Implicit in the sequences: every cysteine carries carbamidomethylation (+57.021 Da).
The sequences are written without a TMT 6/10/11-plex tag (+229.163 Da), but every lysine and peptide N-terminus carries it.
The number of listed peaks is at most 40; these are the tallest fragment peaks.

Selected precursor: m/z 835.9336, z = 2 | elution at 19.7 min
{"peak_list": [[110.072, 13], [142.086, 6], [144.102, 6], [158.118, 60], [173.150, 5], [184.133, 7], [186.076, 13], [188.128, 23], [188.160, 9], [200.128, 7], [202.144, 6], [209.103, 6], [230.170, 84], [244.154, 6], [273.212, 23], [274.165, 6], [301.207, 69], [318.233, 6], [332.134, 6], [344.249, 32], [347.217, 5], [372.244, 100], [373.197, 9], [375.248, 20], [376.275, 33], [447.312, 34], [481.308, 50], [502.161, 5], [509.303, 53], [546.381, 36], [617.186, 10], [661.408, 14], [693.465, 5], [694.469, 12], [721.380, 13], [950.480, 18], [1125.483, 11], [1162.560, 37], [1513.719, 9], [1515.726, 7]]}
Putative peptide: AAHPDCEDVAK
Match probability: 0.99
Modified residues: only the fixed ones | Elemental formula: C65[13C]8H117N17[15N]2O23S | Mass error: +1.6 ppm | Bond coverage: 8 of 10 | From protein: Armadillo repeat-containing protein 6 (Armc6, Q8BNU0) | Observed mass: 1669.853 Da | Order not fixed by the main ion series: P4-D5, C6-E7
Ion assignments: 110.072: imm. H; 209.103: int AH; 230.170: intact tag; 273.212: a1; 301.207: b1; 344.249: a2; 372.244: b2; 376.275: y1; 447.312: y2; 481.308: a3; 502.161: int PDCE; 509.303: b3; 546.381: y3; 617.186: int PDCED; 661.408: y4; 721.380: b5; 950.480: y6; 1125.483: b8; 1162.560: y8

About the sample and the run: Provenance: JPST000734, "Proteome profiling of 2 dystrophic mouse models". The analysed material came from Mus musculus. Sample conditions: strain: C57BL/6 background; material: tibialis anterior muscle; health: mixed: healthy and Duchenne muscular dystrophy models; multiplexed genotypes: wild type, mdx, mdx52 (3 mice each); fraction: IEF fraction 55. Digestion enzyme: trypsin. Mass spectrometer: Q Exactive. Fragmentation method: HCD.